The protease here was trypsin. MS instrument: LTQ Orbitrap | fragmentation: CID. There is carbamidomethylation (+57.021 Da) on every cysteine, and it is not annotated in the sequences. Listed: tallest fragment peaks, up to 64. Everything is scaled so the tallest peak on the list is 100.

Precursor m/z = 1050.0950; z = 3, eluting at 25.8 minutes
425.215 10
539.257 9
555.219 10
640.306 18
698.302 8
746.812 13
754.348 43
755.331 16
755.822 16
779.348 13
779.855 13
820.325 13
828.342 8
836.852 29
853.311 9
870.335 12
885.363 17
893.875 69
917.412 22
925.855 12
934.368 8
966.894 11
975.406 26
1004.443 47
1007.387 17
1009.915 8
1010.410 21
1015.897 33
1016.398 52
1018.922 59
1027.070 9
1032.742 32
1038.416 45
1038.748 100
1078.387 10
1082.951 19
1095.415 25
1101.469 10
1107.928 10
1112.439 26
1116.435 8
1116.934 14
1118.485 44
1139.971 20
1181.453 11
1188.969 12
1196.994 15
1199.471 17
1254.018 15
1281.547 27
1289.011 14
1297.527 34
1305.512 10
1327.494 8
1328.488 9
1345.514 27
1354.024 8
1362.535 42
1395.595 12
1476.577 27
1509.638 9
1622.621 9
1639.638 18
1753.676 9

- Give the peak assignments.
  - y3 +SYR, 425.215
- y4 +N, 539.257
- y5 +T, 640.306
- y6 +N, 754.348
- y7 +Y, 917.412
- y8 +S, 1004.443
- y9 +N, 1118.485
- y10 +Y, 1281.547
- y11 +N, 1395.595
- y11^2, 698.302
- y12 +N, 1509.638
- y13^2 +Y, 836.852
- y14^2 +N, 893.875
- y15^2 +Y, 975.406
- y16^2 +S, 1018.922
- y17^2 +Q, 1082.951
- y18^2 +N, 1139.971
- y19^2 +N, 1196.994
- y20^2 +N, 1254.018
- y21^2 +S, 1297.527
- b4, 555.219
- b7 +SNN, 870.335
- b9 +NQ, 1112.439
- b10 +S, 1199.471
- b11 +Y, 1362.535
- b12 +N, 1476.577
- b13 +Y, 1639.638
- b14 +N, 1753.676
- y9-17, 1101.469
- y12-17^2, 746.812
- y13-17^2, 828.342
- y14-17^2, 885.363
- y15-17^2, 966.894
- y16-18^2, 1009.915
- y16-17^2, 1010.410
- y21-17^2, 1289.011
- b7-17, 853.311
- b9-17, 1095.415
- b10-18, 1181.453
- b11-17, 1345.514
- b13-17, 1622.621

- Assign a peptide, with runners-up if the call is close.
  1) YNNYSNNNQSYNYNNYNSYNTNSYR - 99%

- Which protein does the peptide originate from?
  Staphylococcal secretory antigen ssaA2 (ssaA2, Q99RX4), residues 101 to 125.

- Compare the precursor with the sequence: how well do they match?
  Compared with the calculated m/z (1050.0945), the error amounts to +0.5 ppm.

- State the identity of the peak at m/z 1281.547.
  The signal at m/z 1281.547 is annotated y10: the last 10 residues (YNSYNTNSYR), charge 1+.

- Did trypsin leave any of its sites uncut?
  Count: 0.